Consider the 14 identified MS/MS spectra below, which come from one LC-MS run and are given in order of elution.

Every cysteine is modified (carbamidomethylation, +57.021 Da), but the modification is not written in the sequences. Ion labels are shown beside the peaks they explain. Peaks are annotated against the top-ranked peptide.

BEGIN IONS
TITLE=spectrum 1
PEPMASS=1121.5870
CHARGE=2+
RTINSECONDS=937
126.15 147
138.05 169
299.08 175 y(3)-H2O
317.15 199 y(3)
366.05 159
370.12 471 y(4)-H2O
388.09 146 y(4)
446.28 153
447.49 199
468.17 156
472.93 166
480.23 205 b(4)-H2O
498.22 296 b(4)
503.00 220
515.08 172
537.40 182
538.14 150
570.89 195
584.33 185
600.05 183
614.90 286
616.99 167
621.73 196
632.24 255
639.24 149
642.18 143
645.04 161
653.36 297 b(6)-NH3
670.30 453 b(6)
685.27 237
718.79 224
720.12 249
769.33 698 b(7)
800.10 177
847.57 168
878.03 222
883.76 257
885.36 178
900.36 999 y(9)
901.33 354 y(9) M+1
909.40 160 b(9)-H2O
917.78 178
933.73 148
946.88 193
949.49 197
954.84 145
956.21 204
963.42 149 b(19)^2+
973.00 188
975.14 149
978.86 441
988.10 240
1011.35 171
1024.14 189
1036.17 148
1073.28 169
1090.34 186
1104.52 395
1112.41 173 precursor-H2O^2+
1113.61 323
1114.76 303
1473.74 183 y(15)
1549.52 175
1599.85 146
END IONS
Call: KQQLTAVGTNEATPSAEQAVAK
Confidence: 90%
Also possible: none
Formula: C94H160N28O35
Theoretical neutral mass: 2241.1601 Da
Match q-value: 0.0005
Protein's organism: Drosophila melanogaster

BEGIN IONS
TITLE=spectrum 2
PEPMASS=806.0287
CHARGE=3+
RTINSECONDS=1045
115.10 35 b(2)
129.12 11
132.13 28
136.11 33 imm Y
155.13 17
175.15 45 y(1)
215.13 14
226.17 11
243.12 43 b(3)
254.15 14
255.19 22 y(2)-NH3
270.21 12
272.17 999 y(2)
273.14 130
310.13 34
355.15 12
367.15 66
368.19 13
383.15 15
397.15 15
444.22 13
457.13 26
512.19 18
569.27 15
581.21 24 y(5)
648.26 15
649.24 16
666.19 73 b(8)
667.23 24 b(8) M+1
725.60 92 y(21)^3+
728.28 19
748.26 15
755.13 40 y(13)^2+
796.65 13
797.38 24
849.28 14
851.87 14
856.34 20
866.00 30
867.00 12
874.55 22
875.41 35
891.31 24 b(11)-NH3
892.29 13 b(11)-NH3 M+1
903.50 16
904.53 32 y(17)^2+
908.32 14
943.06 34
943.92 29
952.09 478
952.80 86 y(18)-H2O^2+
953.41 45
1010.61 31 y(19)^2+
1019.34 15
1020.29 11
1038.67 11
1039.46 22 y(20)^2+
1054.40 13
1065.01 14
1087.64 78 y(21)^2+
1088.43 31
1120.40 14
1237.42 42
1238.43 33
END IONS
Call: GGQPGPDGGGQPGAYTYQFHGDPR
Confidence: 99%
Also possible: none
Formula: C105H146N32O35
Theoretical neutral mass: 2415.0628 Da
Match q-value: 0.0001
Protein's organism: Drosophila melanogaster

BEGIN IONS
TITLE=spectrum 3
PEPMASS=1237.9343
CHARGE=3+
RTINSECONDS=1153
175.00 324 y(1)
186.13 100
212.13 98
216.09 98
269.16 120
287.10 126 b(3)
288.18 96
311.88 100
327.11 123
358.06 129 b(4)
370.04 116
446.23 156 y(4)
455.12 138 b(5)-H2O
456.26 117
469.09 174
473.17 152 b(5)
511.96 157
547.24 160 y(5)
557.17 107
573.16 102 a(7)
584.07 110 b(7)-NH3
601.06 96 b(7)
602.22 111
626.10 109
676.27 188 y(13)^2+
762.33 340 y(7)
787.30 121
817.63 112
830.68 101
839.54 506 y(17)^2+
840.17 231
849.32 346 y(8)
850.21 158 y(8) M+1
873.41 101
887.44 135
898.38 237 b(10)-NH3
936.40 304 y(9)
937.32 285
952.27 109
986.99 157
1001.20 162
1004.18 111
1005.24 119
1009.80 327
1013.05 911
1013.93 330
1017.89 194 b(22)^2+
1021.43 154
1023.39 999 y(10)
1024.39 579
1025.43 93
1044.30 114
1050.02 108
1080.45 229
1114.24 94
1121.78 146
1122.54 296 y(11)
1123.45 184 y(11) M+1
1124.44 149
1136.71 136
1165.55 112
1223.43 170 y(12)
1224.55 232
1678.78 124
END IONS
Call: ANTADGANTVQIHVTGGGAANNPASAQTVSSSSQTGTIR
Confidence: 90%
Also possible: none
Formula: C149H247N51O60
Theoretical neutral mass: 3710.7844 Da
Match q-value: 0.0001
Protein's organism: Drosophila melanogaster

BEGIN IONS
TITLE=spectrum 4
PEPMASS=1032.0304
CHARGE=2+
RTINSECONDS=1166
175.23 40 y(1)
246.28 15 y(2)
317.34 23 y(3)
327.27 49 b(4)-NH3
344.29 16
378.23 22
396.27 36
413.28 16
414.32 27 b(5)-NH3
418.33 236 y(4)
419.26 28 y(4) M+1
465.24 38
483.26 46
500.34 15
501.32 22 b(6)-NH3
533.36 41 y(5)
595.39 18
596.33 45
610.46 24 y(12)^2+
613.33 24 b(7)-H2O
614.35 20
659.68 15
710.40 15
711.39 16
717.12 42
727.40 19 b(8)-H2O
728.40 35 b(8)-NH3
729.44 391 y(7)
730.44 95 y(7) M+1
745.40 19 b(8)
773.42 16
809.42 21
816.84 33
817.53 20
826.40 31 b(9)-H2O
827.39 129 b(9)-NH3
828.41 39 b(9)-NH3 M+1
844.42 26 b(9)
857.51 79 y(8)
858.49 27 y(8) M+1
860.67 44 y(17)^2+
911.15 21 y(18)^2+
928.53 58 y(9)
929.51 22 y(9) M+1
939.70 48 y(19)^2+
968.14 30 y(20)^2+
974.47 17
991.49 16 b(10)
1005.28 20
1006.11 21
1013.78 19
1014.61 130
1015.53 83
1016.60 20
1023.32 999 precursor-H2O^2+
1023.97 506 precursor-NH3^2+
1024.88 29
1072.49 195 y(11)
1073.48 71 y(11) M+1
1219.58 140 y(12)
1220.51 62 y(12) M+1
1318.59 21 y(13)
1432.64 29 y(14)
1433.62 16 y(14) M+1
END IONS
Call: QGGTSSLNVFGSAKPVDTAAR
Confidence: 99%
Also possible: none
Formula: C87H143N27O31
Theoretical neutral mass: 2062.0443 Da
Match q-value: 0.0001
Protein's organism: Drosophila melanogaster

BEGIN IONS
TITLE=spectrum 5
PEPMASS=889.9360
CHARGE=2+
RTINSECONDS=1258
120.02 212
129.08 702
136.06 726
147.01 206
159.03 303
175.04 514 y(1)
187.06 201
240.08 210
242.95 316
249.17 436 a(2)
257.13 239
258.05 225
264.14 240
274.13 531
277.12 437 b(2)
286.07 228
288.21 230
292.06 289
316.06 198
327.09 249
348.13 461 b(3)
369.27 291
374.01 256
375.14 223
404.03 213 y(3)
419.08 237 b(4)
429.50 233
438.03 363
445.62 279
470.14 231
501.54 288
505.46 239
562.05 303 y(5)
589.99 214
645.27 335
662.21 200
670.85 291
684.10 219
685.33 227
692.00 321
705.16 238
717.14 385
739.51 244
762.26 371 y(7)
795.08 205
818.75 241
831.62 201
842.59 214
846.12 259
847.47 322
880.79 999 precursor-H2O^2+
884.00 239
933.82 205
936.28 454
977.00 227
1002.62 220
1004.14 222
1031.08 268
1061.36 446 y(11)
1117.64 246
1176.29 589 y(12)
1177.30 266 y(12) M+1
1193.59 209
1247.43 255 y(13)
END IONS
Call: YLAALADGGGQSIGTNDR
Confidence: 99%
Also possible: none
Formula: C74H119N23O28
Theoretical neutral mass: 1777.8595 Da
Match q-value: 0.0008

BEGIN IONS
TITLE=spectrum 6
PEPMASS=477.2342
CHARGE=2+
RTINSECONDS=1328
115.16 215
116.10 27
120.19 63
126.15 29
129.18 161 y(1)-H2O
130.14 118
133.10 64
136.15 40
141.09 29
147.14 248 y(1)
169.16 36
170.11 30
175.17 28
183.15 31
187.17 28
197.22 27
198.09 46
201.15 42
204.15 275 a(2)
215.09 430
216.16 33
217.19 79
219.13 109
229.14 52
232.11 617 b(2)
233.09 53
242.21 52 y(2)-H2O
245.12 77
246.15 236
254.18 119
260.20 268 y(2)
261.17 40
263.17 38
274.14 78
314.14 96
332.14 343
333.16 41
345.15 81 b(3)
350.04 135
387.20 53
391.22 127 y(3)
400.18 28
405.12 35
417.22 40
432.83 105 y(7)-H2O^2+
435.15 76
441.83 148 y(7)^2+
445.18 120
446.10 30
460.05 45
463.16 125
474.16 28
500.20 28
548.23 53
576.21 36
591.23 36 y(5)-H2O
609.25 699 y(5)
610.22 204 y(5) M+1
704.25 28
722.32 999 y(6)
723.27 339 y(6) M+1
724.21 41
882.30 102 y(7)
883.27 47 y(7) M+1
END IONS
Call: ACLMSMLK
Confidence: 99%
Also possible: none
Formula: C39H72N10O11S3
Theoretical neutral mass: 952.4544 Da
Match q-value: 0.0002
Protein's organism: Drosophila melanogaster

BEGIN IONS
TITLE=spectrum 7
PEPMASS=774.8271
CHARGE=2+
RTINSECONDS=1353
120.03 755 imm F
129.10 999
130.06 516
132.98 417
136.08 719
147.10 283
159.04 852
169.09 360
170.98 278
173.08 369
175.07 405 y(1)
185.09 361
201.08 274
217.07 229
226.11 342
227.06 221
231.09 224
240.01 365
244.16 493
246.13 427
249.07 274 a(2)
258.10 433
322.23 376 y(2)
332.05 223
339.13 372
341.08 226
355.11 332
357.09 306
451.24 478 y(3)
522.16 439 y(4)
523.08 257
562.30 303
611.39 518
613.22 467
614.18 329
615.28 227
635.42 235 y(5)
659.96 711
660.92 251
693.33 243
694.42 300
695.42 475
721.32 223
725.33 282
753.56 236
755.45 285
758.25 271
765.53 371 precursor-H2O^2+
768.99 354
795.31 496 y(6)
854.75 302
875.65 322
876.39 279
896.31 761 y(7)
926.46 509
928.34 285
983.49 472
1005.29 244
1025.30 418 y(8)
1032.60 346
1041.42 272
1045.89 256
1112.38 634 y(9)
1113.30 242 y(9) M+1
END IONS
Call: EFCSETCIAEFR
Confidence: 99%
Also possible: none
Formula: C65H97N17O23S2
Theoretical neutral mass: 1547.6385 Da
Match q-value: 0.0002
Protein's organism: Drosophila melanogaster

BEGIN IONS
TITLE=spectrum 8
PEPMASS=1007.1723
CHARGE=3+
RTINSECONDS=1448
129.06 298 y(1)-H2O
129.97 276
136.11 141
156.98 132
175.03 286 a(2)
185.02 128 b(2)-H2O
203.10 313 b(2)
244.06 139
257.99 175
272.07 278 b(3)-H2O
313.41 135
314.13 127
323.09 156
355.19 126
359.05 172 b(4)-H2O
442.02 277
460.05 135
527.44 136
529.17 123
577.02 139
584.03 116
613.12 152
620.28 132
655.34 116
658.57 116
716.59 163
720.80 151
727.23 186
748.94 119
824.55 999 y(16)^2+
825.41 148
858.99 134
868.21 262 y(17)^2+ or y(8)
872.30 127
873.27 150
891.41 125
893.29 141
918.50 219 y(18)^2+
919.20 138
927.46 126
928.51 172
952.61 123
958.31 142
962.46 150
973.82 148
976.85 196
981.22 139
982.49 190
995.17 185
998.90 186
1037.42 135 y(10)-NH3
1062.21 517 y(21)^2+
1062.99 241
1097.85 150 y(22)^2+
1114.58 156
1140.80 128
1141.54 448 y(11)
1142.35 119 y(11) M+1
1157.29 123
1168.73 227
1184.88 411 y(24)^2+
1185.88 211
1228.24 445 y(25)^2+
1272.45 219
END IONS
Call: TTSSTSSSSASSITSPPKPSSSVSSISSIFK
Confidence: 90%
Also possible: none
Formula: C126H211N33O52
Theoretical neutral mass: 3018.4881 Da
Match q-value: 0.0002
Protein's organism: Drosophila melanogaster

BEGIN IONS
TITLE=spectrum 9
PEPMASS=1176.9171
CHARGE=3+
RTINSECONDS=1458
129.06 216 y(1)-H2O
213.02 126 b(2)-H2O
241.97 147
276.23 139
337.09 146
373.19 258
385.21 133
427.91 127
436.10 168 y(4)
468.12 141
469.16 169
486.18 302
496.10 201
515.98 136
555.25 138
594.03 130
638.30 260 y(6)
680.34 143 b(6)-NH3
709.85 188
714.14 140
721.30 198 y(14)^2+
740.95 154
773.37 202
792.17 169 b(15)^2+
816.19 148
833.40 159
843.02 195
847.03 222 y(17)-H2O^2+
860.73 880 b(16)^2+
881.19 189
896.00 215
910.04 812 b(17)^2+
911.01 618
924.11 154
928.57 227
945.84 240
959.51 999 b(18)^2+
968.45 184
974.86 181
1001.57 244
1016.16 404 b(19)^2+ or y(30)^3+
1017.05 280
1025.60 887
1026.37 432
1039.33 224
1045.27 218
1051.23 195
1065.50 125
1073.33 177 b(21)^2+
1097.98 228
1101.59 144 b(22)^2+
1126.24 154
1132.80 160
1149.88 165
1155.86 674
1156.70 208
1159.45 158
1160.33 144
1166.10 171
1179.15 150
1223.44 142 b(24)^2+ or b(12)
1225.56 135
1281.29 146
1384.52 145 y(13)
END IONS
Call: TERPVNSAAISPIMDHVVLGGGQDAM(ox)EVTTTSTK
Confidence: 90%
Also possible: none
Formula: C147H246N42O54S2
Theoretical neutral mass: 3527.7236 Da
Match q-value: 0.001
Protein's organism: Drosophila melanogaster

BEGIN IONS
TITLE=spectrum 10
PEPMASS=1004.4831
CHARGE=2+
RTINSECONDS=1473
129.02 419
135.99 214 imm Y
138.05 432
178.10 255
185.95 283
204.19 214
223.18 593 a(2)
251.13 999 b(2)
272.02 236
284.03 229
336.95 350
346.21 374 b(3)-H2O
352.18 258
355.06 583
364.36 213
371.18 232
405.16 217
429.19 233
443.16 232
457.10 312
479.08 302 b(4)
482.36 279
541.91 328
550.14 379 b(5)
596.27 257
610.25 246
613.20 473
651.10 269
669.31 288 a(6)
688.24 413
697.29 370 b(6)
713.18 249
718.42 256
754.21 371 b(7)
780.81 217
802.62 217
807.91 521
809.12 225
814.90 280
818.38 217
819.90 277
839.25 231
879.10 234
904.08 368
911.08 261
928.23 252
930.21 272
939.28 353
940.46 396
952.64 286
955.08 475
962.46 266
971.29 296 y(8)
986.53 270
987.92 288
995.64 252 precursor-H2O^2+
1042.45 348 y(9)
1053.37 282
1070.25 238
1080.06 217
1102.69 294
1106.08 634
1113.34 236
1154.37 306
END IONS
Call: HILDAFGPDAYPAYQSSR
Confidence: 99%
Also possible: none
Formula: C91H130N24O28
Theoretical neutral mass: 2006.9486 Da
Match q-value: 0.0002
Protein's organism: Drosophila melanogaster

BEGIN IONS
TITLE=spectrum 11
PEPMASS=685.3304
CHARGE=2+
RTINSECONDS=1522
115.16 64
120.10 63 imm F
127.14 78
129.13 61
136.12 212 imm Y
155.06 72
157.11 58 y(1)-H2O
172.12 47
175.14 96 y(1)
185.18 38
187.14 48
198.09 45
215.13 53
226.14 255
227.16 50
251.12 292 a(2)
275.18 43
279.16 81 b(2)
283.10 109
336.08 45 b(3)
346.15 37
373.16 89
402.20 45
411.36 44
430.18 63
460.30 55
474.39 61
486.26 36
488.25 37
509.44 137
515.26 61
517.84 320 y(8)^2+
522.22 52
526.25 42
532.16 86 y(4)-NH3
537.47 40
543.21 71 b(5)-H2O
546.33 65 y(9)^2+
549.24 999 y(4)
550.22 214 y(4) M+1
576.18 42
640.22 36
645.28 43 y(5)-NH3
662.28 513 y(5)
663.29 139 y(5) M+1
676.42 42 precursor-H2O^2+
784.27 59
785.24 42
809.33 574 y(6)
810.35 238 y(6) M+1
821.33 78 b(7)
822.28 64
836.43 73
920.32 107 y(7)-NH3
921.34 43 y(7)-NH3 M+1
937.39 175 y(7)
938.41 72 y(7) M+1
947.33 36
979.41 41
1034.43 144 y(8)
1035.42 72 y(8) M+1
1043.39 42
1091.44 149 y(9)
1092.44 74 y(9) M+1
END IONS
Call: DYGPQFLPNYR
Confidence: 99%
Also possible: none
Formula: C64H88N16O18
Theoretical neutral mass: 1368.6463 Da
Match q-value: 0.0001
Protein's organism: Drosophila melanogaster

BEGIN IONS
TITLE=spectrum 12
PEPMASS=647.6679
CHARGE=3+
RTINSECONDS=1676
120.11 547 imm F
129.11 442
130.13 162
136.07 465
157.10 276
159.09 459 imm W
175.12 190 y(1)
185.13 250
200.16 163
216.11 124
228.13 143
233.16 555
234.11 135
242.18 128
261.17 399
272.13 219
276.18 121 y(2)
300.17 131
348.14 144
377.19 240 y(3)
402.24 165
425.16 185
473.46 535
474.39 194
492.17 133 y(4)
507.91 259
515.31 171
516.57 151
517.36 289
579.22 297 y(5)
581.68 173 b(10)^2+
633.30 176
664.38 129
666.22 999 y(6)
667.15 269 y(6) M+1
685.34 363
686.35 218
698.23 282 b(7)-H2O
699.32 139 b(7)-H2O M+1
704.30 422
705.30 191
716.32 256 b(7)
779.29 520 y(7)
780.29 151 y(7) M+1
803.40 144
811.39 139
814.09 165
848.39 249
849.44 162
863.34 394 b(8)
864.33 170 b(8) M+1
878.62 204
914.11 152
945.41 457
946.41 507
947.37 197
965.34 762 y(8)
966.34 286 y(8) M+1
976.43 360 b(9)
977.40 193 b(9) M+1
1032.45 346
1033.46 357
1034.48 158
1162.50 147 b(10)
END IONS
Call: KMGGLTQFIWISSDTTR
Confidence: 99%
Also possible: none
Formula: C86H137N23O26S
Theoretical neutral mass: 1939.9826 Da
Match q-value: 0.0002
Protein's organism: Drosophila melanogaster

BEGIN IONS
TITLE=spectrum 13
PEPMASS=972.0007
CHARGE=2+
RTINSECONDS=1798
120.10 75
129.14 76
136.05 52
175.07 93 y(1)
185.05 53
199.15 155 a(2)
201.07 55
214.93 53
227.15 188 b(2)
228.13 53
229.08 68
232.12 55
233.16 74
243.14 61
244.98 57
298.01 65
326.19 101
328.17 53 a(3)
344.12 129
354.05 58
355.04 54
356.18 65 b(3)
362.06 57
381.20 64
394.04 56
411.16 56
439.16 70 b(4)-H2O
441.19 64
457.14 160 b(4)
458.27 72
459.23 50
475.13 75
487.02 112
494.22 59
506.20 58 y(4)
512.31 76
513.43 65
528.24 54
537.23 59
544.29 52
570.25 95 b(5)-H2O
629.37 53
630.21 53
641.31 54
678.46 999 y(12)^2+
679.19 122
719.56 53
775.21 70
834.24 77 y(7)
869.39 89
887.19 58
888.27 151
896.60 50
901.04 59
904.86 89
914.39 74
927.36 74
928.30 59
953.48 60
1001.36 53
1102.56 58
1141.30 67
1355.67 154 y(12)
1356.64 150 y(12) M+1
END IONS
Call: ILETMPPTLLQAEAMER
Confidence: 99%
Also possible: none
Formula: C84H143N21O27S2
Theoretical neutral mass: 1941.9904 Da
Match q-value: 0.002
Protein's organism: Drosophila melanogaster

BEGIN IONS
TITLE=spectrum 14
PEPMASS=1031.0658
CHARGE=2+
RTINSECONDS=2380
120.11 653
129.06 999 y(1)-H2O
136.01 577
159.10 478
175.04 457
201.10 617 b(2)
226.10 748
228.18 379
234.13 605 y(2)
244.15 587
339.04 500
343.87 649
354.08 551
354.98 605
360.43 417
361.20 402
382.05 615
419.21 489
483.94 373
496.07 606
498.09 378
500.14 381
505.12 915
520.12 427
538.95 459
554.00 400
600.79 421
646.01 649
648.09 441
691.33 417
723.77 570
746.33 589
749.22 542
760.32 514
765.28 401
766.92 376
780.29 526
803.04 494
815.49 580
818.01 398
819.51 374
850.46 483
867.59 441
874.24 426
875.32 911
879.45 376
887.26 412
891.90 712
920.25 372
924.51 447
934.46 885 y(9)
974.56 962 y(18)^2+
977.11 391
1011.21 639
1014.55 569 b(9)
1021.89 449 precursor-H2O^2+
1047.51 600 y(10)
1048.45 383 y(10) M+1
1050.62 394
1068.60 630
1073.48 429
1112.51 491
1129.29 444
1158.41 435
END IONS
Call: ISLKDTENIIANLMGTLSK
Confidence: 90%
Also possible: none
Formula: C89H157N23O30S
Theoretical neutral mass: 2060.1187 Da
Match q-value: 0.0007
Protein's organism: Drosophila melanogaster

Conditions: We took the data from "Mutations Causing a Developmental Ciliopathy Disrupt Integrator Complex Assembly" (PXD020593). The study's record names Drosophila melanogaster and Homo sapiens. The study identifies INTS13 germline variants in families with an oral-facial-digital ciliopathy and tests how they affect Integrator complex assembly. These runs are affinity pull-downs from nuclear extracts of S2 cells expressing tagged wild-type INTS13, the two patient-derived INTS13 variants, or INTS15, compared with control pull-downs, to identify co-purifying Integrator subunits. The sample: strain: S2. Peptides were generated by digestion with trypsin. The mass spectrometer was Orbitrap Fusion. Low-resolution MS/MS; allow 0.5 m/z on fragment masses.